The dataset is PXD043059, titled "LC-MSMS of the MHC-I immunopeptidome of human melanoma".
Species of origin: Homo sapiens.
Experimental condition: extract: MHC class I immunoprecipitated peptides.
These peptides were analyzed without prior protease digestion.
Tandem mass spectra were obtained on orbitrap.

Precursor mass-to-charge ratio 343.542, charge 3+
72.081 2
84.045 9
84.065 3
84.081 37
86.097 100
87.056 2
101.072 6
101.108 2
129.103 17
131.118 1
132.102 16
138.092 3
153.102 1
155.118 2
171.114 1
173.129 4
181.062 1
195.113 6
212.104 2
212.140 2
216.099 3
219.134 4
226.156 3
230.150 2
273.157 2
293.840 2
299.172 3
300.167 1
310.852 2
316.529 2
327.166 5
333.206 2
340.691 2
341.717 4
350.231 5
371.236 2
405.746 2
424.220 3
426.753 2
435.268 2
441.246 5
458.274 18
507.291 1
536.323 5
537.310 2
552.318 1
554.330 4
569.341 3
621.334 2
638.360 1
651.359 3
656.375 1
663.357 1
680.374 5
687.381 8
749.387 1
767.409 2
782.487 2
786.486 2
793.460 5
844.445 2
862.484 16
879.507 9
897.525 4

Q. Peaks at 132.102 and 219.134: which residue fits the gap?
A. The spacing of 87.032 matches serine (S), whose residue mass is 87.032.

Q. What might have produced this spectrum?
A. KTNPKIQSI
P(correct): 0.99

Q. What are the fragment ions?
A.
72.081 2 unassigned
84.045 9 imm Q-NH3
84.065 3 unassigned
84.081 37 imm K-NH3
86.097 100 imm L/I
87.056 2 imm N
101.072 6 imm Q
101.108 2 a1
129.103 17 unassigned
131.118 1 unassigned
132.102 16 y1
138.092 3 unassigned
153.102 1 unassigned
155.118 2 unassigned
171.114 1 unassigned
173.129 4 unassigned
181.062 1 unassigned
195.113 6 unassigned
212.104 2 internal NP
212.140 2 b2-H2O
216.099 3 internal TN
219.134 4 y2
226.156 3 internal PK
230.150 2 b2
273.157 2 unassigned
293.840 2 unassigned
299.172 3 unassigned
300.167 1 unassigned
310.852 2 unassigned
316.529 2 unassigned
327.166 5 b3-NH3
333.206 2 b6-NH3^2+
340.691 2 unassigned
341.717 4 b6^2+
350.231 5 unassigned
371.236 2 unassigned
405.746 2 b7^2+
424.220 3 b4-NH3
426.753 2 unassigned
435.268 2 unassigned
441.246 5 b4
458.274 18 unassigned
507.291 1 unassigned
536.323 5 unassigned
537.310 2 unassigned
552.318 1 b5-NH3
554.330 4 internal PKIQS
569.341 3 b5
621.334 2 unassigned
638.360 1 unassigned
651.359 3 unassigned
656.375 1 unassigned
663.357 1 unassigned
680.374 5 unassigned
687.381 8 unassigned
749.387 1 unassigned
767.409 2 unassigned
782.487 2 unassigned
786.486 2 unassigned
793.460 5 b7-NH3
844.445 2 unassigned
862.484 16 unassigned
879.507 9 b8-H2O
897.525 4 b8

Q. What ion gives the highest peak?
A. That's imm L/I at m/z 86.097, in other words the immonium ion of leucine or isoleucine.

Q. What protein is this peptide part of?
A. U3 small nucleolar RNA-associated protein 18 homolog (UTP18, Q9Y5J1), residues 283 to 291.

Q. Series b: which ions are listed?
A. b2, b4, b5, b6, b7 and b8.

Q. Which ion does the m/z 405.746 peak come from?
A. The ion at m/z 405.746 is b7^2+, corresponding to the first 7 residues (KTNPKIQ), charge 2+.